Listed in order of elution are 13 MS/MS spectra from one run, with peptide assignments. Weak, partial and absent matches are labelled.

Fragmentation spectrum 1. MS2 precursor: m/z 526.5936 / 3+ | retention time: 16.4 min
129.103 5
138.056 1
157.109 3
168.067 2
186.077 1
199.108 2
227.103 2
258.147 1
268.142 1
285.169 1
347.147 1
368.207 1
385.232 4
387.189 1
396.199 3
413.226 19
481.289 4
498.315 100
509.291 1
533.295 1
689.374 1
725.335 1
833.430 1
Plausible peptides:
- KPEESSSGSGVKEEK 90%
Modifications: none; Bond coverage: 4 of 14; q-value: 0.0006; Order not shown by the fragments: P2-S7, G8-S9, G10-V11, K12-K15
Peaks accounted for: {"533.295": "y4", "689.374": "y6", "833.430": "y8", "725.335": "y14²⁺", "129.103": "y1-H2O", "258.147": "y2-H2O", "387.189": "y3-H2O"}

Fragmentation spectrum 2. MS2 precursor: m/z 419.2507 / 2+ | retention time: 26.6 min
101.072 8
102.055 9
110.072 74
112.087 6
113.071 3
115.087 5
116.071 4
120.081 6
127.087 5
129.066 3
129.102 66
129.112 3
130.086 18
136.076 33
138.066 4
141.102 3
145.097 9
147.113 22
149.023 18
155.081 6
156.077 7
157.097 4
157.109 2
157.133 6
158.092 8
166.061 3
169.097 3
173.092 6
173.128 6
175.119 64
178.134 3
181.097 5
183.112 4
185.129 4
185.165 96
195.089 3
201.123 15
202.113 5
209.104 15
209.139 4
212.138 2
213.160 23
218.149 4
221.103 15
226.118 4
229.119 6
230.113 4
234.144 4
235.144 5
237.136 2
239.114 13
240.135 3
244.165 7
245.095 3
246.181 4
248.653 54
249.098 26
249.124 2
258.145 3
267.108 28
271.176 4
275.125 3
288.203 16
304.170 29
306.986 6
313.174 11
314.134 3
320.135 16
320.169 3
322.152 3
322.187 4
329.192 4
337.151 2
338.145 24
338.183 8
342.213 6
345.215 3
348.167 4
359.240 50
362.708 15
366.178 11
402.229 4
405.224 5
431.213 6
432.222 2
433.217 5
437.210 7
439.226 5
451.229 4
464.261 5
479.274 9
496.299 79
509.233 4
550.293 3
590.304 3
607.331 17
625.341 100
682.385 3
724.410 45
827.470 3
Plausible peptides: not identified

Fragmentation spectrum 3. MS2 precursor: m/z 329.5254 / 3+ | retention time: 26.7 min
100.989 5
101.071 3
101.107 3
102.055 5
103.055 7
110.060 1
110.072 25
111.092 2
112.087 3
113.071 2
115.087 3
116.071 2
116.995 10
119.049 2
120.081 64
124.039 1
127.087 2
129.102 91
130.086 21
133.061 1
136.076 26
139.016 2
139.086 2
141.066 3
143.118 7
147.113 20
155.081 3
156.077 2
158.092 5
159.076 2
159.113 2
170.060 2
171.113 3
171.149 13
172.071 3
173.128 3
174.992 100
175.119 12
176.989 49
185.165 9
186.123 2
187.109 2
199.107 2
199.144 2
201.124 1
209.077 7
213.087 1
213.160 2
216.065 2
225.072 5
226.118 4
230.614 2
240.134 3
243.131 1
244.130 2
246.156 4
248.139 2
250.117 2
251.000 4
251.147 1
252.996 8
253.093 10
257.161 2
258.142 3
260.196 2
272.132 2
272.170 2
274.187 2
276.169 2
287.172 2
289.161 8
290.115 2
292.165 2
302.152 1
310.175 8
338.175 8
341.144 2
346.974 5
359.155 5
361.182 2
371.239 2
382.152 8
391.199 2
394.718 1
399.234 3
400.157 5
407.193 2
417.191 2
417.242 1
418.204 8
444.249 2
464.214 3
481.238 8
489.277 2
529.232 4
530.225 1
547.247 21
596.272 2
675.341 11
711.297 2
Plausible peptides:
- VVIKEEGGR 90%
Modifications: none; Bond coverage: 7 of 8; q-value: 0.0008; Order not shown by the fragments: none
Peaks accounted for: {"175.119": "y1", "289.161": "y3", "418.204": "y4", "547.247": "y5", "675.341": "y6", "338.175": "y6²⁺", "394.718": "y7²⁺", "444.249": "y8²⁺", "199.144": "b2", "158.092": "y1-NH3", "272.132": "y3-NH3", "529.232": "y5-H2O", "530.225": "y5-NH3", "171.149": "a2", "101.107": "imm K", "102.055": "imm E", "112.087": "imm R-NH3"}

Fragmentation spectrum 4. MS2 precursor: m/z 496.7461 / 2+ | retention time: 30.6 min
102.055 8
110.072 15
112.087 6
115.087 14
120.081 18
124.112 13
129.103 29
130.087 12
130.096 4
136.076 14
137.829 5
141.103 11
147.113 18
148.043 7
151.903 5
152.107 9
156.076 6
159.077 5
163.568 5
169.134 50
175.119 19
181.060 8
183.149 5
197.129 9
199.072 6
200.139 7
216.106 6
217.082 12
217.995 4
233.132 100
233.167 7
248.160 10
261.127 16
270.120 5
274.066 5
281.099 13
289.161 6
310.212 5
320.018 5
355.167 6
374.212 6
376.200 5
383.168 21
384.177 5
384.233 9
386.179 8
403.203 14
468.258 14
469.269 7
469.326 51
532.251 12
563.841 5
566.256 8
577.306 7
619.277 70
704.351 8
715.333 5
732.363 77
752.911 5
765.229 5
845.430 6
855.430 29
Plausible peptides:
- M[+15.9949]IISENNR 99%
Modifications: oxidation on M1; Bond coverage: 6 of 7; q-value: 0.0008; Order not shown by the fragments: M1-I2
Peaks accounted for: {"175.119": "y1", "289.161": "y2", "403.203": "y3", "532.251": "y4", "619.277": "y5", "732.363": "y6", "261.127": "b2", "374.212": "b3", "386.179": "y3-NH3", "715.333": "y6-NH3", "197.129": "b2-CH4SO", "310.212": "b3-CH4SO", "233.132": "a2", "102.055": "imm E", "112.087": "imm R-NH3"}

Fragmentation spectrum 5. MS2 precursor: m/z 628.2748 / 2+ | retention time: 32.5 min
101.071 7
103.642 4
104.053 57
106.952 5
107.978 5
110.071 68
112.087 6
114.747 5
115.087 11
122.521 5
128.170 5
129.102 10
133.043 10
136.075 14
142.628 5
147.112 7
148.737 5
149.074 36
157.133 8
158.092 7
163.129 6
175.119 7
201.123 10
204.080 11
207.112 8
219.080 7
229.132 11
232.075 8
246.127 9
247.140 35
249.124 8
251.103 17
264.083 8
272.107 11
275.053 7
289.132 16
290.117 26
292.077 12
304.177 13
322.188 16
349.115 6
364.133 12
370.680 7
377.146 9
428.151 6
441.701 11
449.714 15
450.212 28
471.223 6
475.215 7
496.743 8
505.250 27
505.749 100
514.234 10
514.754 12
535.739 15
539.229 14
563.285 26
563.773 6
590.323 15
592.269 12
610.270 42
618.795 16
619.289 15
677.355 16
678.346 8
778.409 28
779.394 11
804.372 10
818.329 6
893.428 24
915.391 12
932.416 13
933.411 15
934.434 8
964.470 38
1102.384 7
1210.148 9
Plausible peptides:
- MC[+57.0215]ADTSSGATVR 95%
Modifications: carbamidomethylation on C2; Bond coverage: 6 of 11; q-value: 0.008; Order not shown by the fragments: M1-C2, S7-V11
Peaks accounted for: {"175.119": "y1", "590.323": "y6", "677.355": "y7", "778.409": "y8", "893.428": "y9", "964.470": "y10", "292.077": "b2", "158.092": "y1-NH3", "264.083": "a2", "104.053": "imm M", "112.087": "imm R-NH3", "133.043": "imm C(cam)"}

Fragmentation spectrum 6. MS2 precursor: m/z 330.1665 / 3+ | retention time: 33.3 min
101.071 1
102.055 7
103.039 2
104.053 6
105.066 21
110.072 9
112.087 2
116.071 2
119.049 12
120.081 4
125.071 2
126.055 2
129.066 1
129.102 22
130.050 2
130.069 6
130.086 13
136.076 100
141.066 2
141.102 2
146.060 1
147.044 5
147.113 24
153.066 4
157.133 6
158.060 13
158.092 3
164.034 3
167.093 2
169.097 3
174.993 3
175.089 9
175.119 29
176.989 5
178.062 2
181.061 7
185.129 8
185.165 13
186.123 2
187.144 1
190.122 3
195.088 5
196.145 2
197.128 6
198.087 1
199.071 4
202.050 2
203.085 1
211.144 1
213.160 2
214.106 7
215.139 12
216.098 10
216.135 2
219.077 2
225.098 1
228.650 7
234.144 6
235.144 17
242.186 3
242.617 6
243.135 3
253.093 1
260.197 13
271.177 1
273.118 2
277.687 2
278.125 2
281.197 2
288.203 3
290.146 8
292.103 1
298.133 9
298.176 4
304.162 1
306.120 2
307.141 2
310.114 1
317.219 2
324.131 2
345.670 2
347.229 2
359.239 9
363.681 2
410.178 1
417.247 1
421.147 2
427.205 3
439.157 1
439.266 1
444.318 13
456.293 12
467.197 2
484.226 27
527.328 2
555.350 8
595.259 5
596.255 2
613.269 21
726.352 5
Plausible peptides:
- YVLEGHDR 99%
Modifications: none; Bond coverage: 6 of 7; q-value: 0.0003; Order not shown by the fragments: Y1-V2
Peaks accounted for: {"175.119": "y1", "290.146": "y2", "427.205": "y3", "214.106": "y3²⁺", "484.226": "y4", "242.617": "y4²⁺", "613.269": "y5", "307.141": "y5²⁺", "726.352": "y6", "363.681": "y6²⁺", "158.092": "y1-NH3", "273.118": "y2-NH3", "410.178": "y3-NH3", "467.197": "y4-NH3", "595.259": "y5-H2O", "298.133": "y5-H2O²⁺", "235.144": "a2", "167.093": "internal GH-CO", "185.165": "internal VL-CO", "195.088": "internal GH", "213.160": "internal VL", "215.139": "internal LE-CO", "225.098": "internal HD-CO", "243.135": "internal LE", "253.093": "internal HD", "306.120": "internal EGH-H2O", "310.114": "internal GHD", "324.131": "internal EGH", "439.157": "internal EGHD", "102.055": "imm E", "110.072": "imm H", "112.087": "imm R-NH3", "136.076": "imm Y"}

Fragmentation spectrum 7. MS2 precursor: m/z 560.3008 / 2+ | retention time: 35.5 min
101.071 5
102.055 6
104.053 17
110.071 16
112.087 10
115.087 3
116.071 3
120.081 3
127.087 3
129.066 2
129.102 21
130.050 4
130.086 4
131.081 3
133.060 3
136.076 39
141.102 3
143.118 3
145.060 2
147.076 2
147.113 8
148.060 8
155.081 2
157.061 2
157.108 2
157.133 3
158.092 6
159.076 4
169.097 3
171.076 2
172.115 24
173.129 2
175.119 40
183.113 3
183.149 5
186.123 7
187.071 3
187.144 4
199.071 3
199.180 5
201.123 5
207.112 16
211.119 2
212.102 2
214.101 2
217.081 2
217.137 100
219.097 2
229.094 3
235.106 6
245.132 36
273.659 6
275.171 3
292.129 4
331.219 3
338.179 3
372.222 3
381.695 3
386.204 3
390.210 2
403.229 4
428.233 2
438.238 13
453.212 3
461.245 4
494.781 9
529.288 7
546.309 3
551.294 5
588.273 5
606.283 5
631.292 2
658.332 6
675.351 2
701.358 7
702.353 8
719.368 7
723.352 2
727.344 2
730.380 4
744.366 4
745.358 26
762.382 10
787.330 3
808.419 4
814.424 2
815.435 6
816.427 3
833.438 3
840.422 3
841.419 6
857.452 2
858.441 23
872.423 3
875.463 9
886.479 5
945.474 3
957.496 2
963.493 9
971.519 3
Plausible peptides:
- MIISETNRR 99%
Modifications: none; Bond coverage: 7 of 8; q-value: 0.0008; Organism: Arabidopsis thaliana; Order not shown by the fragments: T6-N7
Peaks accounted for: {"175.119": "y1", "331.219": "y2", "546.309": "y4", "273.659": "y4²⁺", "338.179": "y5²⁺", "762.382": "y6", "381.695": "y6²⁺", "875.463": "y7", "438.238": "y7²⁺", "494.781": "y8²⁺", "245.132": "b2", "945.474": "b8", "157.108": "y1-H2O", "158.092": "y1-NH3", "428.233": "y3-NH3", "529.288": "y4-NH3", "658.332": "y5-NH3", "744.366": "y6-H2O", "745.358": "y6-NH3", "857.452": "y7-H2O", "858.441": "y7-NH3", "971.519": "y8-NH3", "217.137": "a2", "551.294": "precursor-H2O²⁺", "173.129": "internal IS-CO", "183.113": "internal IS-H2O", "199.071": "internal SE-H2O", "201.123": "internal IS", "217.081": "internal SE", "102.055": "imm E", "104.053": "imm M", "112.087": "imm R-NH3"}

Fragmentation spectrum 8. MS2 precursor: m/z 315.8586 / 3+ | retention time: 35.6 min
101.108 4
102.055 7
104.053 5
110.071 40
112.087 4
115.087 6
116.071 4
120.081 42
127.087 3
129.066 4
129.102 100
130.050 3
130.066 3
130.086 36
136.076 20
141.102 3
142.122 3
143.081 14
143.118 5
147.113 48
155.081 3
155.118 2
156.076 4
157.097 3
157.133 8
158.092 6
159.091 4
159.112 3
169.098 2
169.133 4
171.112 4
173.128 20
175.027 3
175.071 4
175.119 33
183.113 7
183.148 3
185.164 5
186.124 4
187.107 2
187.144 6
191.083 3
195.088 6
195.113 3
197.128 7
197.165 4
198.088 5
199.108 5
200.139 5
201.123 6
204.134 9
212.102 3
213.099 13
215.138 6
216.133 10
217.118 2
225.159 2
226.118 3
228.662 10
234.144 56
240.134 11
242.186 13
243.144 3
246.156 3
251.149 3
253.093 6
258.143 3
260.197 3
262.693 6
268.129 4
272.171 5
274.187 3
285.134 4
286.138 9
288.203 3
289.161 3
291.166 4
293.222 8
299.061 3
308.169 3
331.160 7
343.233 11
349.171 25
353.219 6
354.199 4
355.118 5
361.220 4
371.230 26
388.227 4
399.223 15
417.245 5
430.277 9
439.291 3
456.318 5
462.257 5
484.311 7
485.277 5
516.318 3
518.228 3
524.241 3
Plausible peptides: none found

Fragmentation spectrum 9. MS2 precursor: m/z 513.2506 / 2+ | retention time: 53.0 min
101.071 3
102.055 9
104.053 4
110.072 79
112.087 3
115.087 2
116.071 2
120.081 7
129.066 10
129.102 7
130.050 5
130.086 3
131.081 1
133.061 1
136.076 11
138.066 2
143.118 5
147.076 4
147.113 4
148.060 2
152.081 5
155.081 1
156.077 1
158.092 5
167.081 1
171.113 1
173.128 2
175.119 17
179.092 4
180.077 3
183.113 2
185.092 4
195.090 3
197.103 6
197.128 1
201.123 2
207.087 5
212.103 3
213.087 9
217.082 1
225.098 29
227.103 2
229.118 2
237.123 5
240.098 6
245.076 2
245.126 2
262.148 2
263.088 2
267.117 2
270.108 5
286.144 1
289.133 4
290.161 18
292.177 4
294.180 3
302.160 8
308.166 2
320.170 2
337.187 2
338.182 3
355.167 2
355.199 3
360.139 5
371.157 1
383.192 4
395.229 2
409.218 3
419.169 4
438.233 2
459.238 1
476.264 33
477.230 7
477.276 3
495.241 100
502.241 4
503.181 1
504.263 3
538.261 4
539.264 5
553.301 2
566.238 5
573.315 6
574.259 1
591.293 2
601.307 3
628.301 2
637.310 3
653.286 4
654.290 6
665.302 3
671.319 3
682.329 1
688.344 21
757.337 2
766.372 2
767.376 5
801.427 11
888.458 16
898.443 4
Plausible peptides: not identified
Some peaks fit a peptide that may have been co-isolated: HSLPDGLMR (2+), giving y1 175.119, b2 225.098, b3 338.182, y4 476.264, y5 591.293, y6 688.344, y7 801.427, y8 888.458

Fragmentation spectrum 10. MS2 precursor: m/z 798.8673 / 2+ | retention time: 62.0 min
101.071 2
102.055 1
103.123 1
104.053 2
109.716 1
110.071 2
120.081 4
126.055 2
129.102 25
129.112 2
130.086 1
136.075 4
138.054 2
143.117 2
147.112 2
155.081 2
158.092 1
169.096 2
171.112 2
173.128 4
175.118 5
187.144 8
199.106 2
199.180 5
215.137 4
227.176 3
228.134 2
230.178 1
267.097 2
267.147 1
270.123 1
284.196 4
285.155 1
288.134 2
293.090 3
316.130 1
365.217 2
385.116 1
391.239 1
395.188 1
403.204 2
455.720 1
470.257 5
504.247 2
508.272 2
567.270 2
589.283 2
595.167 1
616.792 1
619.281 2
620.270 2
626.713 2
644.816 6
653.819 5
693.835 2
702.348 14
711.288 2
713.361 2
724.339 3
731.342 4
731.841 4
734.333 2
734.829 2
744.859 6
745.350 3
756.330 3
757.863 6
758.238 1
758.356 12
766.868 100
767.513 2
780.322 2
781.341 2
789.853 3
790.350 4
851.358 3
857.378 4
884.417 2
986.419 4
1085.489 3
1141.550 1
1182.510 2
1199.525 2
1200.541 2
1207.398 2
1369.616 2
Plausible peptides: no peptide assigned

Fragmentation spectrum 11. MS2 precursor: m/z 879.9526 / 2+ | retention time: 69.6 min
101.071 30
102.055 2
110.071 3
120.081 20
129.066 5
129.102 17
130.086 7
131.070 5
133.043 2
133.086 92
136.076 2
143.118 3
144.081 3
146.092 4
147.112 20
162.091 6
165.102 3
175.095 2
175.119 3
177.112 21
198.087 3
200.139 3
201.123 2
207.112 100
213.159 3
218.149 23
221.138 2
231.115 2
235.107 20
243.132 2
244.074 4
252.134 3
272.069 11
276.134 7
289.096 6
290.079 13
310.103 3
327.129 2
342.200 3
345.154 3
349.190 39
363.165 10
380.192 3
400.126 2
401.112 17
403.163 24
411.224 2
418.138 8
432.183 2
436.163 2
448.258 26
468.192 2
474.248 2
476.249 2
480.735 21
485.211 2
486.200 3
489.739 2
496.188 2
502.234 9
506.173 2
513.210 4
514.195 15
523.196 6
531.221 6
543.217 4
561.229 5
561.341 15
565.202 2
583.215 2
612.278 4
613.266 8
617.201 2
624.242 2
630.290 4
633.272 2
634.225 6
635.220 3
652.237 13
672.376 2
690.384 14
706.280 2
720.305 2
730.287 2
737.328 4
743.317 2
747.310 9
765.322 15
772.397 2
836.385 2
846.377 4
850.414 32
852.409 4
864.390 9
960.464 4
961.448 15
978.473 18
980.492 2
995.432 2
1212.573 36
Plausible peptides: unknown

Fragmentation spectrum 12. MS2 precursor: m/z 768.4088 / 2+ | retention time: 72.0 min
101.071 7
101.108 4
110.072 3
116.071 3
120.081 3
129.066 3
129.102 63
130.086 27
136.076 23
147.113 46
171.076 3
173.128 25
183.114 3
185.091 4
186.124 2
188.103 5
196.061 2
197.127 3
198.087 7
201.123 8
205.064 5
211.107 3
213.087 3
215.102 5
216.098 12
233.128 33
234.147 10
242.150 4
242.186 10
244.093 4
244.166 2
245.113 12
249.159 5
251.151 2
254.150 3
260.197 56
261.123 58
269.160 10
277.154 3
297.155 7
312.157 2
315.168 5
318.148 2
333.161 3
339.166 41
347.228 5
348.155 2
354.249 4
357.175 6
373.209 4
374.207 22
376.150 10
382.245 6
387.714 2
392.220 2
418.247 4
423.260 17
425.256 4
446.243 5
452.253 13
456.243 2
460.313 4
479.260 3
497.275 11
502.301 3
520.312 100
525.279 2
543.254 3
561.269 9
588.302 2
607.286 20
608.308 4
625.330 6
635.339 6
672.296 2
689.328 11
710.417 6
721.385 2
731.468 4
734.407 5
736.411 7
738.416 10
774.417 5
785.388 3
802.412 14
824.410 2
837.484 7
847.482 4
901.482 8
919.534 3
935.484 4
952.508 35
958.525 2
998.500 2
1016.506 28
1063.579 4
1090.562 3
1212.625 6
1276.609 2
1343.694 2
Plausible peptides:
- KGM[+15.9949]LDQIVDPYLK 99%
Modifications: oxidation on M3; Bond coverage: 11 of 12; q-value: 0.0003; Order not shown by the fragments: K1-G2
Peaks accounted for: {"147.113": "y1", "260.197": "y2", "423.260": "y3", "520.312": "y4", "635.339": "y5", "734.407": "y6", "186.124": "b2", "333.161": "b3", "446.243": "b4", "561.269": "b5", "689.328": "b6", "802.412": "b7", "901.482": "b8", "1016.506": "b9", "129.102": "y1-H2O", "130.086": "y1-NH3", "242.186": "y2-H2O", "502.301": "y4-H2O", "958.525": "y8-NH3", "269.160": "b3-CH4SO", "382.245": "b4-CH4SO", "543.254": "b5-H2O", "625.330": "b6-CH4SO", "672.296": "b6-NH3", "738.416": "b7-CH4SO", "785.388": "b7-NH3", "837.484": "b8-CH4SO", "952.508": "b9-CH4SO", "998.500": "b9-H2O", "1212.625": "b11-CH4SO", "101.108": "a1", "418.247": "a4", "774.417": "a7", "736.411": "precursor-CH4SO²⁺", "312.157": "internal VDP", "318.148": "internal GM[+15.9949]L", "357.175": "internal LDQ", "374.207": "internal PYL", "376.150": "internal M[+15.9949]LD", "456.243": "internal DQIV", "101.071": "imm Q", "136.076": "imm Y"}

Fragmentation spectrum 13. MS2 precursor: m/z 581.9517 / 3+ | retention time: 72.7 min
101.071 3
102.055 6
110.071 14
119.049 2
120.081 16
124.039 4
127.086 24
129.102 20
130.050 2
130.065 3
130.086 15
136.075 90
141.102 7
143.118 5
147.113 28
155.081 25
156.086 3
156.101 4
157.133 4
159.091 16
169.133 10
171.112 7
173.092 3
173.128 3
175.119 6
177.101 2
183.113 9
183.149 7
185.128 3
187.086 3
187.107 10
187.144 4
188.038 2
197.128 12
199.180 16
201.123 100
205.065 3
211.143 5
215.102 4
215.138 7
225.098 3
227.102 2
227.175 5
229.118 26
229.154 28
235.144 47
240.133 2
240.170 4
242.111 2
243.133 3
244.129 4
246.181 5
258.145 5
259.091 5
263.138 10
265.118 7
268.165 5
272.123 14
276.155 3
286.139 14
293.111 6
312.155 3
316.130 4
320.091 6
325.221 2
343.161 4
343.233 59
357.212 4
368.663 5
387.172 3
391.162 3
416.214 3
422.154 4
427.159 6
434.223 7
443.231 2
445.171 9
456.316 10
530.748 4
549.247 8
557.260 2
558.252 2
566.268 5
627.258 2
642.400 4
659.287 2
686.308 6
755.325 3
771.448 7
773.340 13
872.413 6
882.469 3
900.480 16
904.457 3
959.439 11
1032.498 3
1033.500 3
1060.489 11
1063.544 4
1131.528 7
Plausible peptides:
- DLIGDVATSVSHDGTEK 98%
Modifications: none; Bond coverage: 11 of 16; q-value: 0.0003; Order not shown by the fragments: D1-L2, I3-V6, G14-T15
Peaks accounted for: {"147.113": "y1", "276.155": "y2", "434.223": "y4", "549.247": "y5", "686.308": "y6", "773.340": "y7", "387.172": "y7²⁺", "872.413": "y8", "959.439": "y9", "1060.489": "y10", "530.748": "y10²⁺", "1131.528": "y11", "566.268": "y11²⁺", "229.118": "b2", "129.102": "y1-H2O", "130.086": "y1-NH3", "258.145": "y2-H2O", "416.214": "y4-H2O", "755.325": "y7-H2O", "557.260": "y11-H2O²⁺", "201.123": "a2", "272.123": "internal GDV", "286.139": "internal IGD", "343.161": "internal GDVA", "102.055": "imm E", "110.071": "imm H"}

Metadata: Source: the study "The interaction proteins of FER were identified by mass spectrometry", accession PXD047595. This one is from Arabidopsis thaliana. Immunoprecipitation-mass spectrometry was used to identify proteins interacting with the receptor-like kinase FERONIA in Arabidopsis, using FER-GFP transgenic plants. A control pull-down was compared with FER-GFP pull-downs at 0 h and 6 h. Bead-bound IP proteins denatured in GdmCl, filter-aided (10 kDa) trypsin digestion, C18 StageTip desalting; nano-LC C18 90 min gradient on Q Exactive Plus, top-20 DDA HCD. Recorded for this sample: genotype: FER-GFP transgenic; treatment: FER-GFP pull-down. The peptides come from proteins digested with trypsin. Measured on Q Exactive Plus (HCD).